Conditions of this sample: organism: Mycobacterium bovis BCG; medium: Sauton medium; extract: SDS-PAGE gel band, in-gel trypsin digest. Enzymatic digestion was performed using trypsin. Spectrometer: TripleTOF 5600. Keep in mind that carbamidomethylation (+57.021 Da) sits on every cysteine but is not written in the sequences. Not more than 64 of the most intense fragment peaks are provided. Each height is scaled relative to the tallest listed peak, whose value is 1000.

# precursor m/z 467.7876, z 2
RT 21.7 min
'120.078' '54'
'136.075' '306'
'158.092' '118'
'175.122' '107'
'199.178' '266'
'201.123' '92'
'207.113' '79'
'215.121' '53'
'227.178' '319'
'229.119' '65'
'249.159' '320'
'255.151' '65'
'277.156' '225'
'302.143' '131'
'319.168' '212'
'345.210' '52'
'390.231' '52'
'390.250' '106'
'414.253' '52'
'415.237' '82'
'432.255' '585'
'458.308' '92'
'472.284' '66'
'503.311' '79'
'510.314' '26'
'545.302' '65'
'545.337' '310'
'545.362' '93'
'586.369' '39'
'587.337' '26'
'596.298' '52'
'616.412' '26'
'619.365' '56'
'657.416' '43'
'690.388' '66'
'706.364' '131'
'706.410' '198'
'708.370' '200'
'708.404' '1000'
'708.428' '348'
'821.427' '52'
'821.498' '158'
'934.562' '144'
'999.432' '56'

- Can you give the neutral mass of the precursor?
  933.561 Da, the result of (m/z minus 1.00728) times 2.

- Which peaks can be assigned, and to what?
  y1+ +R = 175.122 | y3+ +SG = 319.168 | y4+ +L = 432.255 | y5+ +L = 545.337 | y6+ +Y = 708.404 | y7+ +L = 821.498 | b2+ +LL = 227.178 | b3+ +Y = 390.231 | b5+ +LL = 616.412 | y1-NH3+ = 158.092 | y3-NH3+ = 302.143 | y4-H2O+ = 414.253 | y4-NH3+ = 415.237 | y6-H2O+ = 690.388 | a2+ = 199.178 | internal LS = 201.123 | internal LY-CO = 249.159 | internal LY = 277.156 | imm Y = 136.075

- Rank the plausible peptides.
  LLYLLSGR - confident, 99%

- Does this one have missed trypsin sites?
  Missed cleavages: none.

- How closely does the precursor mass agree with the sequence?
  -4.4 ppm, based on a calculated m/z of 467.7897.

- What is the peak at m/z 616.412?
  The signal at m/z 616.412 is annotated b5+: the first 5 residues (LLYLL), charge 1+.